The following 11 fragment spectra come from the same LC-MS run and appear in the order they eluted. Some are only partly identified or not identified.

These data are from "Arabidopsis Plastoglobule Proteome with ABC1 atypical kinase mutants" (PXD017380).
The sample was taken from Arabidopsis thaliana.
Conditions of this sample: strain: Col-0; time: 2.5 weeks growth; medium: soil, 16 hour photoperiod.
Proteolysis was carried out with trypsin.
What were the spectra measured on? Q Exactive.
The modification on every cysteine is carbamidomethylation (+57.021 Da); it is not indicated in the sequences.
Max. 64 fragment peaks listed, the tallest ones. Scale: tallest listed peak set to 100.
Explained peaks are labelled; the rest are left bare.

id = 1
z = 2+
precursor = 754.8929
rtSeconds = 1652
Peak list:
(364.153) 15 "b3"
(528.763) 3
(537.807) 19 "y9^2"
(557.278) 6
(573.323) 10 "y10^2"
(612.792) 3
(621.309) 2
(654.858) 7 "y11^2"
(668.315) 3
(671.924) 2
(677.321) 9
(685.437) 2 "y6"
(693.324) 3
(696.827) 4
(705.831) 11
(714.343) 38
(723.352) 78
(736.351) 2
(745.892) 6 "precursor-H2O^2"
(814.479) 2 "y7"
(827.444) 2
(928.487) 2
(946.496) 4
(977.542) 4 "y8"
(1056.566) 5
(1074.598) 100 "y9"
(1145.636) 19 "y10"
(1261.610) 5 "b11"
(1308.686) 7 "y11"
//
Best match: EAYAPYERPALTK
Assignment confidence: 99%

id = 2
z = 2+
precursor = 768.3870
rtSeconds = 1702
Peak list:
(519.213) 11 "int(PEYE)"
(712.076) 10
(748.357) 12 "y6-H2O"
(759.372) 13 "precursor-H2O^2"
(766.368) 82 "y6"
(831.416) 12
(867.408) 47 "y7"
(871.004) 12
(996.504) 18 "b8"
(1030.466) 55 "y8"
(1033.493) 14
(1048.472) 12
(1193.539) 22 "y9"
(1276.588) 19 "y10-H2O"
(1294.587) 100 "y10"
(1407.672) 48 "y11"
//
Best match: KLTYYTPEYETK
Assignment confidence: 99%

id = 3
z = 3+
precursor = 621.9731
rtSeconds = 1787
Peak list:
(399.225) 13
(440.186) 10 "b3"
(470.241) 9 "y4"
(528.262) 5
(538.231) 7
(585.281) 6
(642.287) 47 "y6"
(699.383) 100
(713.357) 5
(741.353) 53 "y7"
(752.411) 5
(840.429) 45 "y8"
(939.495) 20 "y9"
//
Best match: FEYVNGSQVVVGDEHGK
Assignment confidence: 90%

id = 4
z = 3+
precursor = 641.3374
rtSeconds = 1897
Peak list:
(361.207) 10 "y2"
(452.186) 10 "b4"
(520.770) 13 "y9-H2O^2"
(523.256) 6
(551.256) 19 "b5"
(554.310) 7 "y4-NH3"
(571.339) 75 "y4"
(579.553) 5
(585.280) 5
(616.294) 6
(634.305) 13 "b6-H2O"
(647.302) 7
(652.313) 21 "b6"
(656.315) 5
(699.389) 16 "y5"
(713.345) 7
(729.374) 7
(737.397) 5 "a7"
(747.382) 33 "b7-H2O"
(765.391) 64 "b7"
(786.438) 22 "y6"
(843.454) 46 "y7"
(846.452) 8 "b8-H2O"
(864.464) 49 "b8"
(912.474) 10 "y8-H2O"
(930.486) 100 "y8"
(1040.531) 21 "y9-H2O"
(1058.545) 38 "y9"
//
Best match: EGQHVTLVQSGSQPIWR
Assignment confidence: 99%
Taxon: Arabidopsis thaliana

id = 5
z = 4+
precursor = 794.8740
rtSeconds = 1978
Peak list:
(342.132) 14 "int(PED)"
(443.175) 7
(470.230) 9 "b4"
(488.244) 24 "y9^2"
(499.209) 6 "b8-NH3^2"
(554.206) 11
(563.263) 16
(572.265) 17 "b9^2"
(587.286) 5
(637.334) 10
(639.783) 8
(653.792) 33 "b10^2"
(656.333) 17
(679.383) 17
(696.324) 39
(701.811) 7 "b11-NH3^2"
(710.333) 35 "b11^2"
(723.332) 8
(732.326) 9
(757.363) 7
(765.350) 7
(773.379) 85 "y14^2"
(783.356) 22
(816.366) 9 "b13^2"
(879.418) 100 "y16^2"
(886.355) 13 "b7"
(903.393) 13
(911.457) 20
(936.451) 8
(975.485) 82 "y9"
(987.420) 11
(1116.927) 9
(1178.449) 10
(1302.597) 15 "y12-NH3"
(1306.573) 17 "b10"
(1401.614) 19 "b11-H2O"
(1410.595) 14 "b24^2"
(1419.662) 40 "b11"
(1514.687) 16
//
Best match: KPEDWDDKEYIPDPEDTKPAGYDDIPK
Assignment confidence: 90%

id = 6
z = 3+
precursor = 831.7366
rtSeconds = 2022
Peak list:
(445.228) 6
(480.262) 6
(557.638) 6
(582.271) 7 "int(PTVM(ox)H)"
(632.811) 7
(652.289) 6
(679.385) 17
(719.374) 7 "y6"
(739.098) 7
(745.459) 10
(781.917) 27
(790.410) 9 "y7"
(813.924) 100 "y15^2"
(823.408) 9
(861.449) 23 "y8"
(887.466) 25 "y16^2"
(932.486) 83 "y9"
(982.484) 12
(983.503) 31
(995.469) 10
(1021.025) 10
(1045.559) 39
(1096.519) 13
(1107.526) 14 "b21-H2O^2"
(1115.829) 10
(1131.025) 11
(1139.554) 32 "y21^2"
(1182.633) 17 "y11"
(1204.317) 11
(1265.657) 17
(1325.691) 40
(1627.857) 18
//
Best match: SQSSNDTFPTVM(ox)HIAAATEINSR
Assignment confidence: 90%

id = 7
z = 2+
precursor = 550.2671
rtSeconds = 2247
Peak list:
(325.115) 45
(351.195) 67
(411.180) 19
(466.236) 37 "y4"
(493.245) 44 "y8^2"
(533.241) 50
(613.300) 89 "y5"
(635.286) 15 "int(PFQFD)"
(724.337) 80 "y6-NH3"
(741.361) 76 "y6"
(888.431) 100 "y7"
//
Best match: NPFQFDFGK
Assignment confidence: 99%

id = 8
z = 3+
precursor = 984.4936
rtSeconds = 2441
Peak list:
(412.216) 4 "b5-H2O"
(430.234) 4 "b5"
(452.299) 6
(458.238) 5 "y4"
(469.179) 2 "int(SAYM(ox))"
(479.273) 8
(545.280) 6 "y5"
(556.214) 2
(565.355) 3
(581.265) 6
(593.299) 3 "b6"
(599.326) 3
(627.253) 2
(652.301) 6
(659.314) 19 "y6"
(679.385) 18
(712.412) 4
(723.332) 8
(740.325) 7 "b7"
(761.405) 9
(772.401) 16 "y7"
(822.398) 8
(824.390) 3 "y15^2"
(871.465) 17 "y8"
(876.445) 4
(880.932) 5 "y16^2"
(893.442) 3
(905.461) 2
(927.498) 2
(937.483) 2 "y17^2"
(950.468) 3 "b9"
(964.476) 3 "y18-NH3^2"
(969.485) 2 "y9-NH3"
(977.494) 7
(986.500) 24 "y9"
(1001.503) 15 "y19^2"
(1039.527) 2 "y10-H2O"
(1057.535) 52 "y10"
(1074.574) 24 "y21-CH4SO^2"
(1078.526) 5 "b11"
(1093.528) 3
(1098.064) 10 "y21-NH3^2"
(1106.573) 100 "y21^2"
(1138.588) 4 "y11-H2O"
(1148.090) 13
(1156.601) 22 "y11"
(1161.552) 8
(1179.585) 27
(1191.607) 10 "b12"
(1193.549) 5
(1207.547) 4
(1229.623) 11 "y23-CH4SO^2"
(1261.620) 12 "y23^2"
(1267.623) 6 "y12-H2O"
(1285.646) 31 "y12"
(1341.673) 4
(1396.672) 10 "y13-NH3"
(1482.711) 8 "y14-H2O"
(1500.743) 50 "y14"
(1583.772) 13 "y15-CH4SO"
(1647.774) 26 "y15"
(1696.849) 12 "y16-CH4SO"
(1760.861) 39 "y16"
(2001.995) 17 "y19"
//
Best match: ALSSAYM(ox)PIGAILM(ox)SQEVADVINSHSSK
Assignment confidence: 99%

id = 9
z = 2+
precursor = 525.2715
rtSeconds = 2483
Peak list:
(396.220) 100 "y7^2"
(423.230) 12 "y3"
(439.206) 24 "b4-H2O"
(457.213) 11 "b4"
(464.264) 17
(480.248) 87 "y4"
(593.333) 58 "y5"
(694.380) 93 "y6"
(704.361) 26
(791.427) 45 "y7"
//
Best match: (pyro)-QFPTIGFEK
Assignment confidence: 99%

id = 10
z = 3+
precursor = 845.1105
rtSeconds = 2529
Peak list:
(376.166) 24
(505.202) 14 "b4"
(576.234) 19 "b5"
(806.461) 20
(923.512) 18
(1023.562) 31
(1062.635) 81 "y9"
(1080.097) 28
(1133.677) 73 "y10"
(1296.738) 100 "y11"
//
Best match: DM(ox)IEAISFSNLYAPEHLIINVK
Assignment confidence: 60%
Competing matches: none of these - 40%

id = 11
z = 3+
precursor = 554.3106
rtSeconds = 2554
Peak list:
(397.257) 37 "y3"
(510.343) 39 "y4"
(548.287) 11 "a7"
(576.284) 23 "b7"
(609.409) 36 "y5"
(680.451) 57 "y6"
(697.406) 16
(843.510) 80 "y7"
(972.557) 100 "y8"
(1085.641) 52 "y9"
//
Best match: YGGVGAAIEYAVLHLK
Assignment confidence: 90%